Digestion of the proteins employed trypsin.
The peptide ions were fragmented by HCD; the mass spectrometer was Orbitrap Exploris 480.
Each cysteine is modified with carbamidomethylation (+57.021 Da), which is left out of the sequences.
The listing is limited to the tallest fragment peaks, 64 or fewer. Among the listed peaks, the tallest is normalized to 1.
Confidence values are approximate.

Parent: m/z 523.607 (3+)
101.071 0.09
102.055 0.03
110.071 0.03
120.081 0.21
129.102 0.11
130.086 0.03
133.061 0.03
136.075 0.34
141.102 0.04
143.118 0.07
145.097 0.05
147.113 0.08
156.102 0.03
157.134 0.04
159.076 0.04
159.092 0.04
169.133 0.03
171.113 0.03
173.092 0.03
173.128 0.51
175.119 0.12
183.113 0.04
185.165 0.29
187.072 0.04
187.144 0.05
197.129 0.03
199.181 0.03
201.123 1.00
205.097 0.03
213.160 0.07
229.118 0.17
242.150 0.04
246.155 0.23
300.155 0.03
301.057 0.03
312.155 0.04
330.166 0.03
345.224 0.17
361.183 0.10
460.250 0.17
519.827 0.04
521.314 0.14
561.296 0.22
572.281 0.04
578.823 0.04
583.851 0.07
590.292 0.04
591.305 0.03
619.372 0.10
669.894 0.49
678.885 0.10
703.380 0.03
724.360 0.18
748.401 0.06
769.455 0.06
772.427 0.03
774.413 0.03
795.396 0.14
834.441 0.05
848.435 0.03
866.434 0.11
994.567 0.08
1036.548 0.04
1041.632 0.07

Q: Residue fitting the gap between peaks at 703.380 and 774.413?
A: Peak-to-peak difference 71.033; matches alanine (A), residue mass 71.037.

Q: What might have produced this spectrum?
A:
1. TVFGQGLAAYTVDAR	99%

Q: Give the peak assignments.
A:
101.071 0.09 imm Q
102.055 0.03 none
110.071 0.03 none
120.081 0.21 imm F
129.102 0.11 none
130.086 0.03 none
133.061 0.03 none
136.075 0.34 imm Y
141.102 0.04 none
143.118 0.07 internal GL-CO
145.097 0.05 none
147.113 0.08 none
156.102 0.03 none
157.134 0.04 none
159.076 0.04 internal DA-CO
159.092 0.04 none
169.133 0.03 none
171.113 0.03 internal GL
173.092 0.03 none
173.128 0.51 a2
175.119 0.12 y1
183.113 0.04 b2-H2O
185.165 0.29 none
187.072 0.04 internal DA
187.144 0.05 none
197.129 0.03 none
199.181 0.03 none
201.123 1.00 b2
205.097 0.03 internal FG
213.160 0.07 none
229.118 0.17 none
242.150 0.04 internal GLA
246.155 0.23 y2
300.155 0.03 none
301.057 0.03 none
312.155 0.04 none
330.166 0.03 none
345.224 0.17 none
361.183 0.10 y3
460.250 0.17 y4
519.827 0.04 none
521.314 0.14 none
561.296 0.22 y5
572.281 0.04 b6-H2O
578.823 0.04 none
583.851 0.07 none
590.292 0.04 b6
591.305 0.03 none
619.372 0.10 none
669.894 0.49 none
678.885 0.10 none
703.380 0.03 b7
724.360 0.18 y6
748.401 0.06 none
769.455 0.06 none
772.427 0.03 none
774.413 0.03 b8
795.396 0.14 y7
834.441 0.05 none
848.435 0.03 none
866.434 0.11 y8
994.567 0.08 none
1036.548 0.04 y10
1041.632 0.07 none

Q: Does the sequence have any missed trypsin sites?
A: There are none.

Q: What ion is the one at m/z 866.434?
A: m/z 866.434 is due to y8, that is, the last 8 residues (AAYTVDAR), charge 1+.